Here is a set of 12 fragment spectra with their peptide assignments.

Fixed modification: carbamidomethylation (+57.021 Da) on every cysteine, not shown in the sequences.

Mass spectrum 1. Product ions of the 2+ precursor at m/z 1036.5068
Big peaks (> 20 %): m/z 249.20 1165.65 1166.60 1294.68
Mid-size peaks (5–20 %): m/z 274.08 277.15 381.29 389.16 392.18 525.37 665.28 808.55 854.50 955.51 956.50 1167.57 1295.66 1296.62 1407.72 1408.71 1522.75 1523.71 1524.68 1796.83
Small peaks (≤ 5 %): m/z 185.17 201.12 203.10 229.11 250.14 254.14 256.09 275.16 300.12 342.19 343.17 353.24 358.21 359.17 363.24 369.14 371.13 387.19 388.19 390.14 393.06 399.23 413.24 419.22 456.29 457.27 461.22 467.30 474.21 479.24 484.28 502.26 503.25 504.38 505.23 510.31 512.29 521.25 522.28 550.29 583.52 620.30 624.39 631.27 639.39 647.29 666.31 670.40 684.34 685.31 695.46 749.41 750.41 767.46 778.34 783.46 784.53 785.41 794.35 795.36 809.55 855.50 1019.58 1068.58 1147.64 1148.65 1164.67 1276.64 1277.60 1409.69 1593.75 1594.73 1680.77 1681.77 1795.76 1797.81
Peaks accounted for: 1165.65 is y10, 1166.60 is y10 isotope, 1294.68 is y11, 249.20 is a2, 1295.66 is y11 isotope, 1522.75 is y13, 1523.71 is y13 isotope, 381.29 is y3, 1407.72 is y12, 955.51 is y8, 1408.71 is y12 isotope, 277.15 is b2, 392.18 is b3, 854.50 is y7, 665.28 is b6, 956.50 is y8 isotope, 510.31 is y4, 185.17 is y1, 1276.64 is y11-H2O, 1147.64 is y10-H2O, 1594.73 is y14 isotope, 1593.75 is y14, 639.39 is y5, 767.46 is y6, 647.29 is b6-H2O, 1068.58 is y9, 855.50 is y7 isotope, 461.22 is b4-H2O, 479.24 is b4, 363.24 is y3-H2O, 550.29 is b5, 749.41 is y6-H2O, 1680.77 is y15, 393.06 is b3 isotope, 778.34 is b7
Assignment: YIDSADLEPITSQEEPVR[+10.0083] - 99%

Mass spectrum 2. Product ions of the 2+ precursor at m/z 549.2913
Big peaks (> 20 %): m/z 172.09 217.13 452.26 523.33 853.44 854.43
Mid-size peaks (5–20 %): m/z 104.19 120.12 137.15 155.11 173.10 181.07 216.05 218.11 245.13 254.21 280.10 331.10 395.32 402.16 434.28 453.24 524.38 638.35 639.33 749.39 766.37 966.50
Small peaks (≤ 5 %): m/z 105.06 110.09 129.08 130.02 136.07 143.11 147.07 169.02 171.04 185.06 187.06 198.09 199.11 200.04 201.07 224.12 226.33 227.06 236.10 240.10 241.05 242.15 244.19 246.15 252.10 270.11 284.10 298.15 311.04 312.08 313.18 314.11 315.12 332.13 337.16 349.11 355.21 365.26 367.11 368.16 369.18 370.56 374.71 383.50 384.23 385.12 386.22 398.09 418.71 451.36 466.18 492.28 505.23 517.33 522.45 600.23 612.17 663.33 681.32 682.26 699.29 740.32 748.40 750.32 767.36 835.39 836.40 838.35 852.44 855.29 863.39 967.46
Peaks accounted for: 217.13 is a2, 853.44 is y8, 452.26 is y4, 854.43 is y8 isotope, 523.33 is y5, 638.35 is y6, 245.13 is b2, 137.15 is y1-H2O, 155.11 is y1, 434.28 is y4-H2O, 453.24 is y4 isotope, 639.33 is y6 isotope, 766.37 is y7, 749.39 is y7-NH3, 254.21 is y2, 966.50 is y9, 524.38 is y5 isotope, 314.11 is b3-H2O, 967.46 is y9 isotope, 748.40 is y7-H2O, 750.32 is y7-NH3 isotope, 835.39 is y8-H2O, 767.36 is y7 isotope, 227.06 is b2-H2O, 355.21 is y3
Assignment: MLSQDAPTVK[+8.0142] - 99%

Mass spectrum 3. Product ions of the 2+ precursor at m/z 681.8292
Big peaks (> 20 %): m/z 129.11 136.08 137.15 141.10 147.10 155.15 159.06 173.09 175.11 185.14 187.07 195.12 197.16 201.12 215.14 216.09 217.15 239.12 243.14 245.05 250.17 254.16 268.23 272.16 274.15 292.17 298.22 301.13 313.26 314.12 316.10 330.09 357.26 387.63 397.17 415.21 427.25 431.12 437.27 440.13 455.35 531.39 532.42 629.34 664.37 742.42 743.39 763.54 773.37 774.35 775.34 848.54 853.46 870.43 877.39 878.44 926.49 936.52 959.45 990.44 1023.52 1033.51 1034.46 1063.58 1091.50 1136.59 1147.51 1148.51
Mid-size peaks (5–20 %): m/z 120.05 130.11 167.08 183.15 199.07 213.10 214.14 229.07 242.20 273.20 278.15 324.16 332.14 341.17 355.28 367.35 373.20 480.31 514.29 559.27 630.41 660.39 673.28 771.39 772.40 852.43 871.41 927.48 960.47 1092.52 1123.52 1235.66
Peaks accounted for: 742.42 is y6, 216.09 is b2, 629.34 is y5, 298.22 is y2, 870.43 is y7, 185.14 is y1, 136.08 is immonium Y, 427.25 is y3, 1033.51 is y8, 1147.51 is y9, 1034.46 is y8 isotope, 1148.51 is y9 isotope, 743.39 is y6 isotope, 853.46 is y7-NH3, 330.09 is b3, 936.52 is b8, 871.41 is y7 isotope, 167.08 is y1-H2O, 199.07 is b2-NH3, 852.43 is y7-H2O, 630.41 is y5 isotope
Assignment: TNNYQLSDELR[+10.0083] - 99%

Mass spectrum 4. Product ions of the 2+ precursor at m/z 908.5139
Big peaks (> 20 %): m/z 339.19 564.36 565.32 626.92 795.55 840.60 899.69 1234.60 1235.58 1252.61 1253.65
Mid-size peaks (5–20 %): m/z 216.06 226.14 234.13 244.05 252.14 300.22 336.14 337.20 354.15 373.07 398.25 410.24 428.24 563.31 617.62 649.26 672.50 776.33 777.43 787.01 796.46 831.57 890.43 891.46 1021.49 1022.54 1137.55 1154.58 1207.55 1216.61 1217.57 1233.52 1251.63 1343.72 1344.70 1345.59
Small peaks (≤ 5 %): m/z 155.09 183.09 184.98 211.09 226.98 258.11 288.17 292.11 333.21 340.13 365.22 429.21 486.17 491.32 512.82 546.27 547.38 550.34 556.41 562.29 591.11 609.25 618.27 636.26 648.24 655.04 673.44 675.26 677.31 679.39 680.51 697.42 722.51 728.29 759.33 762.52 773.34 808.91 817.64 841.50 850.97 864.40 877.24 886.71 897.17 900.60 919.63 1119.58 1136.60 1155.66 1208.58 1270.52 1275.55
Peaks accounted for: 564.36 is y5, 626.92 is b11++, 1252.61 is b11, 1234.60 is b11-H2O, 899.69 is p-H2O++, 1253.65 is b11 isotope, 795.55 is b6, 565.32 is y5 isotope, 1137.55 is b10, 1021.49 is y10, 796.46 is b6 isotope, 777.43 is b6-H2O, 226.14 is y2, 1022.54 is y10 isotope, 354.15 is y3, 336.14 is y3-H2O, 1136.60 is y11, 546.27 is y5-H2O, 680.51 is b5, 679.39 is y6, 155.09 is y1, 333.21 is b2, 864.40 is b7-H2O
Assignment: R[+10.0083]R[+10.0083]PLHDSAALDPLQAK[+8.0142] - 99%

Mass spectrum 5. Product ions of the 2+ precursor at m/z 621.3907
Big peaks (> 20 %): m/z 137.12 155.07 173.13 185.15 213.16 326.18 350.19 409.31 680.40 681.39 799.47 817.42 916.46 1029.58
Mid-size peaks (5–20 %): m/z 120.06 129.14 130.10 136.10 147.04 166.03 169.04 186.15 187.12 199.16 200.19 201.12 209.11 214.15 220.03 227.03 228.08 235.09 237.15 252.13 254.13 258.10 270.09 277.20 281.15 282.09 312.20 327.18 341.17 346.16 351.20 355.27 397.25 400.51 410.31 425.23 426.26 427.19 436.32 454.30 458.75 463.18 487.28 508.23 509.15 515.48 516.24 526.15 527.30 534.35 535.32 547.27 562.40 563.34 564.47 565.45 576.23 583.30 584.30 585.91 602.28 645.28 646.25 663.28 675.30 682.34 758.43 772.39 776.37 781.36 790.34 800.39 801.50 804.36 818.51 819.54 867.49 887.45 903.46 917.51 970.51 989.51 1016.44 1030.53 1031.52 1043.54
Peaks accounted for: 680.40 is y6, 213.16 is b2, 185.15 is a2, 326.18 is b3, 817.42 is y7, 137.12 is y1-H2O, 409.31 is y7++, 681.39 is y6 isotope, 155.07 is y1, 916.46 is y8, 1029.58 is y9, 515.48 is y9++, 237.15 is y2-NH3, 1030.53 is y9 isotope, 917.51 is y8 isotope, 818.51 is y7 isotope, 562.40 is b5, 583.30 is y5, 355.27 is y3, 454.30 is y4, 254.13 is y2, 534.35 is a5, 458.75 is y8++, 970.51 is b9-H2O, 563.34 is b5 isotope, 397.25 is a4, 436.32 is y4-H2O, 425.23 is b4, 584.30 is y5 isotope, 887.45 is b8
Assignment: LVIVHPEVTVK[+8.0142] - 99%

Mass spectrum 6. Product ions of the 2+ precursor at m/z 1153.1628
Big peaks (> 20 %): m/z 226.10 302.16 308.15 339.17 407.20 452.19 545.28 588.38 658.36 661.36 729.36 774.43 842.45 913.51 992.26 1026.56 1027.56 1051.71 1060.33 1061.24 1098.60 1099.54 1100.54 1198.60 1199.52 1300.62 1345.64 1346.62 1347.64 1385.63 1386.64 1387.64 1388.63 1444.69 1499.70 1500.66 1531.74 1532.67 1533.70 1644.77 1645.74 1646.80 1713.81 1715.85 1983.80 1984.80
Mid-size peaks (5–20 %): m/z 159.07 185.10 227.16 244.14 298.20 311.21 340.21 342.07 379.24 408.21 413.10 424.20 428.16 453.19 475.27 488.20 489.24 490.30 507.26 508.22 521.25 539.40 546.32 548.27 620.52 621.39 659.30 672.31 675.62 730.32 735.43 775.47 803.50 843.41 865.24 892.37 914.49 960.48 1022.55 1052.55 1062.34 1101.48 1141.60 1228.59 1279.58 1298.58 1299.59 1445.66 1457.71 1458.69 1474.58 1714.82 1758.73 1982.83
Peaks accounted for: 1060.33 is y20++, 1345.64 is y13, 545.28 is y5, 1346.62 is y13 isotope, 1198.60 is y12, 1531.74 is y15, 658.36 is y6, 1644.77 is y16, 1199.52 is y12 isotope, 729.36 is y7, 1645.74 is y16 isotope, 302.16 is y2, 661.36 is b6, 774.43 is b7, 913.51 is y9, 1026.56 is y10, 842.45 is y8, 1444.69 is y14, 992.26 is y19++, 488.20 is y4, 730.32 is y7 isotope, 546.32 is y5 isotope, 1445.66 is y14 isotope, 914.49 is y9 isotope, 1279.58 is b12, 659.30 is y6 isotope, 1141.60 is y11, 159.07 is a2, 960.48 is b9, 775.47 is b7 isotope, 548.27 is b5
Assignment: SVK[+8.0142]PQILSVFGDIALAIGGEFK[+8.0142] - 99%

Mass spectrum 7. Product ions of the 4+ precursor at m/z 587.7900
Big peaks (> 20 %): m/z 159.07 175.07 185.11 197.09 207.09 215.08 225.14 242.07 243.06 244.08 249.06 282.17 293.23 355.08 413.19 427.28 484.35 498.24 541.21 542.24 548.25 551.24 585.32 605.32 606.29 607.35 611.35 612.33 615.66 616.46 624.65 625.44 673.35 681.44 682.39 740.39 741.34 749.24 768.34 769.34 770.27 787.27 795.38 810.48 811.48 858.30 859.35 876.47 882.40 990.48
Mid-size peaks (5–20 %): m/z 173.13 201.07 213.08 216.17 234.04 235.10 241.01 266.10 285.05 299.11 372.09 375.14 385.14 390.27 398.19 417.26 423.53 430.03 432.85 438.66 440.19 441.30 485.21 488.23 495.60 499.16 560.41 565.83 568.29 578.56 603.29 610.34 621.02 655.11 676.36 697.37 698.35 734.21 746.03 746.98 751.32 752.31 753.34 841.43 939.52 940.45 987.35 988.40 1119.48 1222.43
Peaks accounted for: 740.39 is y6, 611.35 is y5, 498.24 is y4, 207.09 is b3++, 681.44 is y11++, 427.28 is y3, 282.17 is y2-NH3, 624.65 is y10++, 673.35 is b5, 185.11 is y1, 787.27 is b6, 612.33 is y5 isotope, 542.24 is b4, 551.24 is b9++ or y9-H2O++, 990.48 is y8, 741.34 is y6 isotope, 858.30 is b7, 413.19 is b3, 876.47 is y7, 299.11 is y2, 560.41 is y9++, 746.03 is y12++, 987.35 is b8, 499.16 is y4 isotope
Assignment: K[+8.0142]FEEMNAELEENK[+8.0142]ELAQNR[+10.0083] - 99%

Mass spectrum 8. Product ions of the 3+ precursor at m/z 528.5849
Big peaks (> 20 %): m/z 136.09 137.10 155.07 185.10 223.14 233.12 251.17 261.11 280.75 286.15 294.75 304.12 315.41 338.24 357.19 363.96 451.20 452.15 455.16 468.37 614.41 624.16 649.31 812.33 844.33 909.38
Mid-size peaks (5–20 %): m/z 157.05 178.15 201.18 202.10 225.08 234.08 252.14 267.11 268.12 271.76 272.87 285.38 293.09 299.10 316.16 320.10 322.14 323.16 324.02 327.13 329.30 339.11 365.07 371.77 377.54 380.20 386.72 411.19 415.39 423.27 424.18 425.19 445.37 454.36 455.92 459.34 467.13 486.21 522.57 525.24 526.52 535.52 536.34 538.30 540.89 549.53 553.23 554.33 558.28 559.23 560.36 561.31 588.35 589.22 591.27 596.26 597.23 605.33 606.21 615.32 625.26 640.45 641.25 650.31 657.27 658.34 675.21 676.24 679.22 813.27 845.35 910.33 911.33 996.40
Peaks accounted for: 451.20 is b4, 294.75 is b5++, 137.10 is y1-H2O, 251.17 is b2, 223.14 is a2, 136.09 is immonium Y, 338.24 is b6++, 155.07 is y1, 909.38 is y7, 233.12 is b2-H2O, 649.31 is y5, 812.33 is y6, 468.37 is b8++, 286.15 is y2, 452.15 is b4 isotope, 614.41 is b10++, 455.16 is y7++, 357.19 is y3, 304.12 is b3-H2O, 486.21 is y4, 910.33 is y7 isotope, 322.14 is b3, 588.35 is b5, 540.89 is b9-H2O++, 459.34 is b8-H2O++, 813.27 is y6 isotope, 675.21 is b6, 522.57 is p-H2O+++, 329.30 is b6-H2O++, 650.31 is y5 isotope, 386.72 is b7++, 996.40 is y8, 657.27 is b6-H2O, 589.22 is b5 isotope
Assignment: HLAEHSPYYEAMK[+8.0142] - 99%

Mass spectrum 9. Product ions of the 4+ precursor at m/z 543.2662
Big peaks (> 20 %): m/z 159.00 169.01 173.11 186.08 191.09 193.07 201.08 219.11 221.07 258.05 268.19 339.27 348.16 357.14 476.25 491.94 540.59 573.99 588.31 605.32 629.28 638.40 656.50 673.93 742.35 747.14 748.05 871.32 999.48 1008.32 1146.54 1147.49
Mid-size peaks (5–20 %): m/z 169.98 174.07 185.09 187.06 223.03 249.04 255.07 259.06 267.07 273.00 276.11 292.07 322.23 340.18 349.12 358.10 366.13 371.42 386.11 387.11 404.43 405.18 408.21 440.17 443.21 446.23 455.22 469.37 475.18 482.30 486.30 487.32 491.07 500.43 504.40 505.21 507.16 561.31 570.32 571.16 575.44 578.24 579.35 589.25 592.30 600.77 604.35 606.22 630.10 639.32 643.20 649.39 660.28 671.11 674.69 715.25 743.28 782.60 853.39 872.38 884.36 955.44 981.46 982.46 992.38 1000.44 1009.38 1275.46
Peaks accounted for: 673.93 is y11++, 573.99 is y9++, 742.35 is y6, 186.08 is b2, 871.32 is y7, 638.40 is y10++, 169.01 is b2-NH3, 339.27 is y3, 605.32 is y5, 476.25 is y4, 268.19 is y2, 1146.54 is y9, 588.31 is y5-NH3 or b6-H2O, 999.48 is y8, 872.38 is y7 isotope, 982.46 is y8-NH3, 386.11 is b4, 743.28 is y6 isotope, 273.00 is b3, 1000.44 is y8 isotope, 443.21 is b5, 981.46 is y8-H2O, 322.23 is y3-NH3, 660.28 is b7-NH3, 853.39 is y7-H2O, 255.07 is b3-H2O, 500.43 is y8++
Assignment: GQSLGYAFAEFQEHEHALK[+8.0142] - 99%

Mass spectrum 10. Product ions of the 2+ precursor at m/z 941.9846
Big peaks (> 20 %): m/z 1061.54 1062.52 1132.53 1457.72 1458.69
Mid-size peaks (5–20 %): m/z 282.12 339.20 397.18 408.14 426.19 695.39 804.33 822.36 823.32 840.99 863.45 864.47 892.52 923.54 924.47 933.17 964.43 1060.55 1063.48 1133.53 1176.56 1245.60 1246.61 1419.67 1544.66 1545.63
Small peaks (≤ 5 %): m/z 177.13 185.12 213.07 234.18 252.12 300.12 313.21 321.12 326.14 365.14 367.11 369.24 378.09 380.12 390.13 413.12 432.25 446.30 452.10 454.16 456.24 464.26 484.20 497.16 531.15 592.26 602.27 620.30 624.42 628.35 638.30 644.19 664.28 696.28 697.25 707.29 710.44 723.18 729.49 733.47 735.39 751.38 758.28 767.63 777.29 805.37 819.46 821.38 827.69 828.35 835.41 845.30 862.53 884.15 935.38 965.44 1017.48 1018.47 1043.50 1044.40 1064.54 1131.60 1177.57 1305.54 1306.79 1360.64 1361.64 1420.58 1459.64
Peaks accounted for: 1061.54 is y10, 1062.52 is y10 isotope, 1457.72 is y14, 1132.53 is y11, 1458.69 is y14 isotope, 863.45 is y8, 426.19 is b4, 1133.53 is y11 isotope, 1245.60 is y12, 933.17 is p-H2O++, 822.36 is b8, 408.14 is b4-H2O, 964.43 is y9, 1246.61 is y12 isotope, 695.39 is y6, 339.20 is b3, 864.47 is y8 isotope, 1544.66 is y15, 1545.63 is y15 isotope, 282.12 is y2, 823.32 is b8 isotope, 804.33 is b8-H2O, 751.38 is b7, 1043.50 is y10-H2O, 1360.64 is y13, 185.12 is y1, 620.30 is b6-H2O, 321.12 is b3-H2O, 965.44 is y9 isotope, 365.14 is y3-H2O, 1361.64 is y13 isotope, 696.28 is y6 isotope, 638.30 is b6
Assignment: SDK[+8.0142]SPDLAPTPAPQSTPR[+10.0083] - 99%

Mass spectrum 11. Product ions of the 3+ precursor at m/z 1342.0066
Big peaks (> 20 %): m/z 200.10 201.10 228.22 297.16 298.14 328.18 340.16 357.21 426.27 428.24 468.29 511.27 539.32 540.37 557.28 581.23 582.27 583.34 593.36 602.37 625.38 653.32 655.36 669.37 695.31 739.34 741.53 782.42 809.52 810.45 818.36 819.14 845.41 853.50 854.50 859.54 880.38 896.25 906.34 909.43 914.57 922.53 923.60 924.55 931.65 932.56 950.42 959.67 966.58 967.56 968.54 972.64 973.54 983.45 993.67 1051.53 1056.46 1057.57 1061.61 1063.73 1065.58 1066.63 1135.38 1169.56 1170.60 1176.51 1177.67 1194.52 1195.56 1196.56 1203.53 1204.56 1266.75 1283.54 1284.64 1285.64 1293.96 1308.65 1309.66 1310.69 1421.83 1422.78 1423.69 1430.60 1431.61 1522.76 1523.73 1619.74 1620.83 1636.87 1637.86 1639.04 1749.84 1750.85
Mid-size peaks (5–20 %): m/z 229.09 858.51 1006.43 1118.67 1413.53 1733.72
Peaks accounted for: 853.50 is y8, 966.58 is y9, 1308.65 is y12, 782.42 is y7, 854.50 is y8 isotope, 653.32 is y6, 967.56 is y9 isotope, 1637.86 is y15 isotope, 1636.87 is y15, 972.64 is b18-H2O++, 1309.66 is y12 isotope, 1421.83 is y13, 809.52 is b8, 297.16 is y3, 1065.58 is y10, 1169.56 is b11, 426.27 is y4, 1194.52 is y11 or b22++, 200.10 is a2, 1430.60 is b13, 1422.78 is y13 isotope, 1749.84 is y16, 1750.85 is y16 isotope, 228.22 is b2, 1431.61 is b13 isotope, 1284.64 is b12 isotope, 983.45 is b10, 1283.54 is b12, 695.31 is b7, 1522.76 is y14, 1177.67 is y11-NH3, 539.32 is y5, 1170.60 is b11 isotope, 810.45 is b8 isotope, 1733.72 is a16
Assignment: NLPGGQQNSSWNFSEDTVISILNTINEVIAENLEAAK[+8.0142] - 99%

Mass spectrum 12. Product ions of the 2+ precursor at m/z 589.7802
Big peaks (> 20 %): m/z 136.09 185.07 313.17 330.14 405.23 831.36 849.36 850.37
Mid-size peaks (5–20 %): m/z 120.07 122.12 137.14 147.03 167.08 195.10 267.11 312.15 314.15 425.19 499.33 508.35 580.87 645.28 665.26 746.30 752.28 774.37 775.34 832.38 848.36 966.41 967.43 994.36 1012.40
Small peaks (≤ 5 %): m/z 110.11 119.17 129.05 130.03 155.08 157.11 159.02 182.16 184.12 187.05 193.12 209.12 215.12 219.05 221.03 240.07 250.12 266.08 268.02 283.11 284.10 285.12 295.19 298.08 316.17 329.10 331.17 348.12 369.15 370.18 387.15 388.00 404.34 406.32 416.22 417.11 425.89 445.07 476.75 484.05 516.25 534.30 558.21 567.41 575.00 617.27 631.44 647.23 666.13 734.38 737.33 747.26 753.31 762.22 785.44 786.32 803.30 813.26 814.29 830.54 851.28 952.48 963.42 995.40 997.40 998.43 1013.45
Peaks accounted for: 849.36 is y7, 313.17 is b2-NH3, 850.37 is y7 isotope, 330.14 is b2, 185.07 is y1, 831.36 is b7, 405.23 is y3, 312.15 is b2-H2O, 425.19 is y7++, 167.08 is y1-H2O, 966.41 is a8, 774.37 is b6, 499.33 is y8-H2O++, 580.87 is p-H2O++, 832.38 is b7 isotope, 752.28 is y6, 746.30 is a6, 508.35 is y8++, 994.36 is b8, 665.26 is y5, 775.34 is b6 isotope, 645.28 is b5, 995.40 is b8 isotope, 387.15 is y3-H2O, 534.30 is y4, 753.31 is y6 isotope, 813.26 is b7-H2O, 803.30 is a7, 516.25 is y4-H2O, 734.38 is y6-H2O, 997.40 is y8-H2O, 406.32 is y3 isotope, 348.12 is y2, 617.27 is a5, 666.13 is y5 isotope, 647.23 is y5-H2O
Assignment: YR[+10.0083]PSMEGYR[+10.0083] - 99%

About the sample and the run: The sample was prepared from Homo sapiens. The instrument was Orbitrap Fusion. Fragments were measured at unit resolution, so match them within 0.5 m/z.